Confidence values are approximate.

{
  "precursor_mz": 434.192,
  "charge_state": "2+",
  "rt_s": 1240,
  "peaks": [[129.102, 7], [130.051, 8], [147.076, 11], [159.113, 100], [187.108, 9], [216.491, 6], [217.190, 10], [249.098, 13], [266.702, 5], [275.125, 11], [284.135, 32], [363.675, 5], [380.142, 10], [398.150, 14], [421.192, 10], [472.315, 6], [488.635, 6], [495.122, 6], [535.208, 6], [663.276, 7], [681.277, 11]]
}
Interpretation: SVEMHHQ
Match probability: 0.95
Formula: C35H54N12O12S; Monoisotopic mass: 866.3705 Da; Explained intensity: 73%; Bonds covered: 4 of 6; Termini: one end was not made by the enzyme; Stretches of unproven order: S1-V2, E3-M4
Peaks accounted for:
147.076  y(1) +Q
284.135  y(2) +H
421.192  y(3) +H
681.277  y(5) +EM
187.108  b(2) +SV
130.051  y(1)-NH3
535.208  y(4)-NH3
159.113  a(2)
275.125  internal-HH
398.150  internal-EMH

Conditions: Conditions of this sample: material: conidial surface peptides (trypsin shaving); medium: potato dextrose agar. Proteins were proteolysed with trypsin. The instrument was Q Exactive HF.